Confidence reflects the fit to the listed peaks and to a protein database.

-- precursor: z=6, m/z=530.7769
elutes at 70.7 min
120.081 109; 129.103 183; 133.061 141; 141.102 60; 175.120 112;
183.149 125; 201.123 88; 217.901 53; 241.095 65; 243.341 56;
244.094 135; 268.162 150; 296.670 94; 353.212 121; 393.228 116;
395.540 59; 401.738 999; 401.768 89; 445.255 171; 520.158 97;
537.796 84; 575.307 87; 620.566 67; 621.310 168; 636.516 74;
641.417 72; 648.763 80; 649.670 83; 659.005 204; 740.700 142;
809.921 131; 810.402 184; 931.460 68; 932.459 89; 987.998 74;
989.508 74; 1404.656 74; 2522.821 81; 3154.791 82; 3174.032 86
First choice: DQIQKEAEQQQRHIELMNASPIGGFRR
Probability: 90%
Mods: none
Monoisotopic mass: 3178.6054 Da
Explained intensity: 60%
Cleavages seen: 12 of 26
Observed mass: 3178.618 Da
Order taken from the database: D1-Q2, I3-H13, I14-E15, G24-R26
Fragment annotation: F immonium at 120.081; y1 at 175.120; b2 at 244.094; y4++ at 268.162; y5++ at 296.670; y6++ at 353.212; y7-NH3++ at 393.228; y7++ at 401.738; y8++ at 445.255; y10++ at 537.796; y5-NH3 at 575.307; b15+++ at 621.310; b16+++ at 659.005; b18+++ at 740.700; b13++ at 810.402; b15++ at 931.460; b16++ at 987.998

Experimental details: Source organism: Trichoplusia ni. Sample conditions: strain: High Five cells; material: purified recombinant human UBR4/KCMF1/CALM1 complex with copurified insect proteins; extract: HisTrap affinity and size-exclusion purification. Protease: Asp-N. For these measurements the instrument was Orbitrap Exploris 480 and fragmentation was done by HCD.